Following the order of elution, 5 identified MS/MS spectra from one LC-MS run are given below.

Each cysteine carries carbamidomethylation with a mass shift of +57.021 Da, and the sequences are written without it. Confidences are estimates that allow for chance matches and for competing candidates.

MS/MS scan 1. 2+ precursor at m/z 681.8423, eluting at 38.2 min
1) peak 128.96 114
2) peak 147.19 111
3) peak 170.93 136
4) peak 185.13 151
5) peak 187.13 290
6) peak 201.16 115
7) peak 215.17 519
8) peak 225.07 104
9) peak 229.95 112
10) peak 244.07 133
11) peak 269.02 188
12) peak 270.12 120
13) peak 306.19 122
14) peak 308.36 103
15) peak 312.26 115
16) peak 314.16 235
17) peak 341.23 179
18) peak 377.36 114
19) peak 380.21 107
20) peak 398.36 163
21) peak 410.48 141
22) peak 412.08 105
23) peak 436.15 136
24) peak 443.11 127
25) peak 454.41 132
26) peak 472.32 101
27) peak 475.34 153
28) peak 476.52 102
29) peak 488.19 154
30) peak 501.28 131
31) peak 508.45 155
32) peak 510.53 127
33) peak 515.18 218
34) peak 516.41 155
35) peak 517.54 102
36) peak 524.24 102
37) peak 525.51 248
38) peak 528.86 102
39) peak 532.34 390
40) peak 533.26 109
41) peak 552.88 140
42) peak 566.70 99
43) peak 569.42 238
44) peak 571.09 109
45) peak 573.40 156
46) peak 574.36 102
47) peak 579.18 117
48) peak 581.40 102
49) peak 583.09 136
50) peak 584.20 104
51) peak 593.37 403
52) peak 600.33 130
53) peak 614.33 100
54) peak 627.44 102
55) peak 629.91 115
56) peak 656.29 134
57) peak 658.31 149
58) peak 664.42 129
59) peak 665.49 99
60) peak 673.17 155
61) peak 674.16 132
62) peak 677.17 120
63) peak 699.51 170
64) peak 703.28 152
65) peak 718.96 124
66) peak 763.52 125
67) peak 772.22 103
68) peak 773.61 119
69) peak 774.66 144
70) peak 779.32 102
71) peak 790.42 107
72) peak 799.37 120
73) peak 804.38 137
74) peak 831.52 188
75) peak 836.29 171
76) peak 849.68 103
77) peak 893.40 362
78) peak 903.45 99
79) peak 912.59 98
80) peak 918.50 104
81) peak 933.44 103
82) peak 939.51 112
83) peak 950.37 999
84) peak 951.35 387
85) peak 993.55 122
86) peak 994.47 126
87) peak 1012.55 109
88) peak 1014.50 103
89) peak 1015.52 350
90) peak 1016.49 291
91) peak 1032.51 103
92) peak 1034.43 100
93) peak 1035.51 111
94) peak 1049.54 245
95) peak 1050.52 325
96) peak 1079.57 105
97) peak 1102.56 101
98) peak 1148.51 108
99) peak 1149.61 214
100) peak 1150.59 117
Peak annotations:
147.19 → y1 +K
488.19 → y4 +HGF
779.32 → y7 +FSG
893.40 → y9 +GG
950.37 → y10 +G
1049.54 → y11 +V
1148.51 → y12 +V
215.17 → b2 +DV
314.16 → b3 +V
1012.55 → b11
614.33 → y6-H2O
933.44 → y10-NH3
1032.51 → y11-NH3
994.47 → b11-H2O
187.13 → a2
951.35 → y10 13C
Top hit: DVVVGGGFSGHGFK
Confidence: 99%
Order taken from the database: D1-V2, F8-G10, G12-F13

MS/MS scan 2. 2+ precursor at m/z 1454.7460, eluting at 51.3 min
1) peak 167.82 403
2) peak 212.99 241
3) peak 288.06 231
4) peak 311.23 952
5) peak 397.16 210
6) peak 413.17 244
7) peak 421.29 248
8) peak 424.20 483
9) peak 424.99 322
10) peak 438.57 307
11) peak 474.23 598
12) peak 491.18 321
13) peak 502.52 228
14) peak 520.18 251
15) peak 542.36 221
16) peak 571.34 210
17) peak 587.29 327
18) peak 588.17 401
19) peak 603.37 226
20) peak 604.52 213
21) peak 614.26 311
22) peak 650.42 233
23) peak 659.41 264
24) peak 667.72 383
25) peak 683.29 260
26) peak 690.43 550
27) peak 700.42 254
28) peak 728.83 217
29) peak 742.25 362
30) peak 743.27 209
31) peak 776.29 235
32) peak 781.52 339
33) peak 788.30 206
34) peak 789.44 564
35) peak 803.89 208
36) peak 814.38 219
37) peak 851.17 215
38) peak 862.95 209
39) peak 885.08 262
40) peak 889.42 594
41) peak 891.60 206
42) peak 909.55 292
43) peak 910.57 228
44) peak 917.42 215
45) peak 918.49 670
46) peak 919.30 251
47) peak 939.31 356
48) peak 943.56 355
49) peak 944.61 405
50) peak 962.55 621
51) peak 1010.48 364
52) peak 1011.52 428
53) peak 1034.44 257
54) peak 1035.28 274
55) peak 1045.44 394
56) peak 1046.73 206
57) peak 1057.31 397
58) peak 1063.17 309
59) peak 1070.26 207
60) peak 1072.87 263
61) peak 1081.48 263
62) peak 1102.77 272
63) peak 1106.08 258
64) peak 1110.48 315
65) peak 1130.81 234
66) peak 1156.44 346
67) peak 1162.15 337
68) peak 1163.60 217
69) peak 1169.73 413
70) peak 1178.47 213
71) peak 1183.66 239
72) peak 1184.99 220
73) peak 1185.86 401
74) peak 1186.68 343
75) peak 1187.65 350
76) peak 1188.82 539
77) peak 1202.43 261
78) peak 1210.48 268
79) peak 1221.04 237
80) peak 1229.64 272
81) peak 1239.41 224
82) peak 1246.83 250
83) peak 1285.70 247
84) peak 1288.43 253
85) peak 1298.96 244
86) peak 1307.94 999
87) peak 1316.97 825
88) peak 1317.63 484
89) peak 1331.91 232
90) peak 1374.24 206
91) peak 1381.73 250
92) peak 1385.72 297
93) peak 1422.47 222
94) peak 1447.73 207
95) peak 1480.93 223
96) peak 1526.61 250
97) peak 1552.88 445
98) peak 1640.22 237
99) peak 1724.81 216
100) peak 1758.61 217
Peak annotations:
603.37 → y5
690.43 → y6 +S
789.44 → y7 +V
918.49 → y8 +E
776.29 → y14 2+
1316.97 → y24 2+
587.29 → b5
700.42 → b6 +I
943.56 → b8 +KD
1185.86 → b10 +IE
781.52 → b14 2+
1381.73 → b25 2+
683.29 → b6-NH3
919.30 → y8 13C
1186.68 → b10 13C
Top hit: YLPVNIKDIETAGFQEGDEVSLETLK
Confidence: 99%
Order taken from the database: Y1-L2, P3-N5, K7-D8, I9-E10, T11-A12, G13-F14, Q15-D18, L22-L25

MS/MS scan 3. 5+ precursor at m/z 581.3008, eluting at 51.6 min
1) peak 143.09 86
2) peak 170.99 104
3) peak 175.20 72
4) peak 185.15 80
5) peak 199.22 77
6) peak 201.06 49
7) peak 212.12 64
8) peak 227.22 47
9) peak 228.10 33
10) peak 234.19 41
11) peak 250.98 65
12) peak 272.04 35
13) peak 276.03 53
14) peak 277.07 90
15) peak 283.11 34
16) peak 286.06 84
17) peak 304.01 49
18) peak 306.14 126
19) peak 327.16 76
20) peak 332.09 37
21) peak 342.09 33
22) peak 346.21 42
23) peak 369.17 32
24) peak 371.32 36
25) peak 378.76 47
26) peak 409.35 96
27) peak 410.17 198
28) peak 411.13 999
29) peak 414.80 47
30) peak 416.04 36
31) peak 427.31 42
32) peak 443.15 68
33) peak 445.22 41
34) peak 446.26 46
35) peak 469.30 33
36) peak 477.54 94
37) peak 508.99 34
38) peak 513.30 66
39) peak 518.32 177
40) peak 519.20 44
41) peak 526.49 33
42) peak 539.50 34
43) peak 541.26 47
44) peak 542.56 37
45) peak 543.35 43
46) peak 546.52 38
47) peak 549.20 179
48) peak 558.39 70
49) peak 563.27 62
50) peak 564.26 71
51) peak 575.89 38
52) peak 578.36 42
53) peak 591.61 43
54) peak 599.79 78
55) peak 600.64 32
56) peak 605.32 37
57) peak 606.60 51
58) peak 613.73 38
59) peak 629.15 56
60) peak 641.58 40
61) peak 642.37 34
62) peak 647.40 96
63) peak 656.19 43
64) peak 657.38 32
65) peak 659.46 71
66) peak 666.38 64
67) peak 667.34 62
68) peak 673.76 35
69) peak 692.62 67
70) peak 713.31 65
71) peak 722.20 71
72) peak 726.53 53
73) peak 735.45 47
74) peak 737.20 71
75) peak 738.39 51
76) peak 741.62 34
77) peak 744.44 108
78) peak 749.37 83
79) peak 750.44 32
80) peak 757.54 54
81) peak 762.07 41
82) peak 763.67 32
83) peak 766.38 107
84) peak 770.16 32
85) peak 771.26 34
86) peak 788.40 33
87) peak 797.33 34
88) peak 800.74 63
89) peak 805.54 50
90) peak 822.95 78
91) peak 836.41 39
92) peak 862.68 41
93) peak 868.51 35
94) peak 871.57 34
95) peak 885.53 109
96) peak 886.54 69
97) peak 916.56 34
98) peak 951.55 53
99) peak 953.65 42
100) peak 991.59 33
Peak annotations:
175.20 → y1 +R
411.13 → y3 +VH
558.39 → y4 +F
659.46 → y5 +T
788.40 → y6 +E
885.53 → y7 +P
170.99 → b2 +GL
286.06 → b3 +D
143.09 → a2
886.54 → y7 13C
Top hit: GLDIPNVDLVIHYELPNDPETFVHR
Confidence: 98%
Order taken from the database: G1-L2, I4-D18, V23-H24

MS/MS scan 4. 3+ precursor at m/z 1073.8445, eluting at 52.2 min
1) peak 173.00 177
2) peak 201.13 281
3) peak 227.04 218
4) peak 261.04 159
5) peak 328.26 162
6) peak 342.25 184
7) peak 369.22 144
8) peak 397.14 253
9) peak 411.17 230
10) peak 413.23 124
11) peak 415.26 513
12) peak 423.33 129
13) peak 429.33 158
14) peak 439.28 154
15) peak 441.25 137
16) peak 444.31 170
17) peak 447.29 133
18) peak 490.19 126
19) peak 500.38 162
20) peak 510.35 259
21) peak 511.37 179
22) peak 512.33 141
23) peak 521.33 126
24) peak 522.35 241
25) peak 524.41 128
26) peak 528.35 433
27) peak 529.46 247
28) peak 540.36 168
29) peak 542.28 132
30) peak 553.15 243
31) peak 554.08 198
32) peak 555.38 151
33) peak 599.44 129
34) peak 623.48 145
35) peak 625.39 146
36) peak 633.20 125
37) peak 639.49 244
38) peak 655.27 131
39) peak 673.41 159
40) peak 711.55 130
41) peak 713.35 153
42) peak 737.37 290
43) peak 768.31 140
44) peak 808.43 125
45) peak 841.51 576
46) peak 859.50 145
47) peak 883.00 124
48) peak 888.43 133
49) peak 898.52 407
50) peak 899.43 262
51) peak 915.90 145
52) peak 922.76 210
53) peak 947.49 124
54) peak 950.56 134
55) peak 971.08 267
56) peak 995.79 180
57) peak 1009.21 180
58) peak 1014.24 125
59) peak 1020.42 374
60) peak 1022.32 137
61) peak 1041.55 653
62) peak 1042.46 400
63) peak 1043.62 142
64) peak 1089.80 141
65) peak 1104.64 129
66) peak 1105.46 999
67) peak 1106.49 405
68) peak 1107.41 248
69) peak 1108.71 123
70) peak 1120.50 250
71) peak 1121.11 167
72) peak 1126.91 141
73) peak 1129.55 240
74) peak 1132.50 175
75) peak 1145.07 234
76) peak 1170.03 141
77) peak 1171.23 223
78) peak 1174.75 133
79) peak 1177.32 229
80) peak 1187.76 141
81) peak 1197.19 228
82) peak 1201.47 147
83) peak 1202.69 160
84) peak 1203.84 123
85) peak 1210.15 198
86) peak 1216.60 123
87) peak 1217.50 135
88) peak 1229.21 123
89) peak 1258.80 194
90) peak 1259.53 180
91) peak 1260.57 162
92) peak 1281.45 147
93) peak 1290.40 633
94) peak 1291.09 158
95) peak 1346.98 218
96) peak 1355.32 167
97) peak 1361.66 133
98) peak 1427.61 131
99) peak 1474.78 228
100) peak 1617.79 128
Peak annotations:
737.37 → y6
1105.46 → y9 +PRD
711.55 → y12 2+ +NSD
841.51 → y14 2+ +PY
971.08 → y17 2+ +SGD
1020.42 → y18 2+ +V
1120.50 → y20 2+ +TV
1177.32 → y21 2+ +I
1290.40 → y23 2+ +PE
201.13 → b2 +SL
415.26 → b4 +VD
528.35 → b5 +L
1355.32 → b25 2+
510.35 → b5-H2O
500.38 → a5
898.52 → y24 3+ or y15 2+
1106.49 → y9 13C
Top hit: SLVDLLPEITVVSGDPYNSDPRDPECM[Oxidation]GK
Confidence: 99%
Order taken from the database: S1-L2, V3-D4, P7-E8, T10-V11, S13-D15, P16-Y17, N18-D20, P21-D23, P24-E25, C26-K29

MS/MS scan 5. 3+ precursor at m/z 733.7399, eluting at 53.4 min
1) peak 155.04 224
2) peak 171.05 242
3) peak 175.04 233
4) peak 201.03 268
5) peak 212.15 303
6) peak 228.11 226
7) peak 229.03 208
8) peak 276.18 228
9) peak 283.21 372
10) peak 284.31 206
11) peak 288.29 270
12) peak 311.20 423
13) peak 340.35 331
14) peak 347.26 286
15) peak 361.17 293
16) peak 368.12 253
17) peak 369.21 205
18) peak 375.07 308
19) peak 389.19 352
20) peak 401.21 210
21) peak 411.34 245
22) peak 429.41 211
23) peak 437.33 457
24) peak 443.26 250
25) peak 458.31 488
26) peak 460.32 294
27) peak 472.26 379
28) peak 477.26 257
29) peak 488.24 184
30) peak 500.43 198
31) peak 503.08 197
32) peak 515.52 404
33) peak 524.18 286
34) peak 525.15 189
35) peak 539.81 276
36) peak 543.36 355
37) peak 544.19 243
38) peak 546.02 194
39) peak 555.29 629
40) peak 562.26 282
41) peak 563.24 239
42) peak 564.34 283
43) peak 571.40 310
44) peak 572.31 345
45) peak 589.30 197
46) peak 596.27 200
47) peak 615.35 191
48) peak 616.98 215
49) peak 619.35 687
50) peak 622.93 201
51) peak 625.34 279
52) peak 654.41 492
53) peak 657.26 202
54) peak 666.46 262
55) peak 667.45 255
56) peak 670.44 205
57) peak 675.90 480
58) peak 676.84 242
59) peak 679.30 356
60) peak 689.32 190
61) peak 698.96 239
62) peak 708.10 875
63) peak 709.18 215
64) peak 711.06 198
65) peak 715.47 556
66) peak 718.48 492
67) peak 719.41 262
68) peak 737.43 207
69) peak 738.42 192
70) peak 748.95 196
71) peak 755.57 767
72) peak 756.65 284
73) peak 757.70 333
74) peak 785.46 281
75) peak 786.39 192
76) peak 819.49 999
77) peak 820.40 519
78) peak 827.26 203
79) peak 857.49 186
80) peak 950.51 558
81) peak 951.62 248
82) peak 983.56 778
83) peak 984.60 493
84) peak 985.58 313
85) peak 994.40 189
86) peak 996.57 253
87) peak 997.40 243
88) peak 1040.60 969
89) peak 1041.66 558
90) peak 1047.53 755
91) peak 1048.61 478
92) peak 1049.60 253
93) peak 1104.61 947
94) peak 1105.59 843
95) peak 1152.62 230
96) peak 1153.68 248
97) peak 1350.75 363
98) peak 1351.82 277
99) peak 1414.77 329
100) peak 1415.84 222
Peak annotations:
175.04 → y1 +R
288.29 → y2 +L
401.21 → y3 +L
619.35 → y5 +AM[Oxidation]
718.48 → y6 +V
819.49 → y7 +T
950.51 → y8 +M
1047.53 → y9 +P
1104.61 → y10 +G
1414.77 → y14
708.10 → y14 2+
757.70 → y15 2+ +V
171.05 → b2 +VA
228.11 → b3 +G
375.07 → b4 +F
488.24 → b5 +I
589.30 → b6 +T
785.46 → b8 +PV
996.57 → b11 +PGG
1152.62 → b13 +VG
625.34 → b14 2+ +P
347.26 → a4
460.32 → a5
719.41 → y6 13C
820.40 → y7 13C
951.62 → y8 13C
1048.61 → y9 13C
1415.84 → y14 13C
Top hit: VAGFITPVPGGVGPMTVAM[Oxidation]LLR
Confidence: 99%
Order taken from the database: V1-A2, P9-G11, A18-M19

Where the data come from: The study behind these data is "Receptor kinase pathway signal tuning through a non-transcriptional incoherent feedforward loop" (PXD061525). Taxon: Arabidopsis thaliana. Recorded for this sample: treatment: CLE45 peptide; material: roots; dose: 20 nM; time: 3 h treatment; extract: anti-GFP immunoprecipitate, gel lane 15-250 kDa. The peptides come from proteins digested with trypsin. Source instrument: Orbitrap Fusion. Fragment m/z values are accurate only to about 0.5.